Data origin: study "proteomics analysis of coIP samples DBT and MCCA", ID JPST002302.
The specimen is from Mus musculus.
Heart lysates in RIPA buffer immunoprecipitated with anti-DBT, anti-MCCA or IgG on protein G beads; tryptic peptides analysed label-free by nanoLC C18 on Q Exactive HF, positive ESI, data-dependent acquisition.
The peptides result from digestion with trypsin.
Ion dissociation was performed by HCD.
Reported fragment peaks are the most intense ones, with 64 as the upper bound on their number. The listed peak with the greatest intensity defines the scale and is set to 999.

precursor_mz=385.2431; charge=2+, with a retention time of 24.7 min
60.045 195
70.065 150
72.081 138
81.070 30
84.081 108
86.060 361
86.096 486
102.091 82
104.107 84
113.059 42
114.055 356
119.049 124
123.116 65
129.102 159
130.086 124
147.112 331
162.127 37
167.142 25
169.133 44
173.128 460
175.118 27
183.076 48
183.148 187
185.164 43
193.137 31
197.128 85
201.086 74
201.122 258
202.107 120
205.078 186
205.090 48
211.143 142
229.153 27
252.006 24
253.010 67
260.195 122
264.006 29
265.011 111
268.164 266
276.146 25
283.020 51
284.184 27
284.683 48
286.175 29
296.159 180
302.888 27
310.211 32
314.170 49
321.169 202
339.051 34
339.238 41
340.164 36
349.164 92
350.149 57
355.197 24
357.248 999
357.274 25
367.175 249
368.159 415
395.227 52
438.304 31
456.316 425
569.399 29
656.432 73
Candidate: [Acetyl]-ASLVPLK (confident)
Mods: acetylation on the N-terminus; Chemical formula: C36H64N8O10; Monoisotopic mass: 768.4745 Da; Precursor mass error: -3.8 ppm; Bond coverage: 6 of 6; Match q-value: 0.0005; Taxon: Mus musculus; Measured neutral mass: 768.472 Da; Order taken from the database: none
Fragment matches: Imm-S = 60.045 | Imm-P = 70.065 | Imm-V = 72.081 | Imm-K-NH3 = 84.081 | a1 = 86.060 | Imm-L/I = 86.096 | b1 = 114.055 | y1-H2O = 129.102 | y1-NH3 = 130.086 | y1 = 147.112 | VP-CO internal = 169.133 | SL-CO internal = 173.128 | b2-H2O = 183.076 | PL-CO internal = 183.148 | VP internal = 197.128 | b2 = 201.086 | SL internal = 201.122 | PL internal = 211.143 | y2 = 260.195 | a3 = 286.175 | b3-H2O = 296.159 | LVP internal = 310.211 | b3 = 314.170 | y3-H2O = 339.238 | y3 = 357.248 | b4-H2O = 395.227 | y4-H2O = 438.304 | y4 = 456.316 | y5 = 569.399 | y6 = 656.432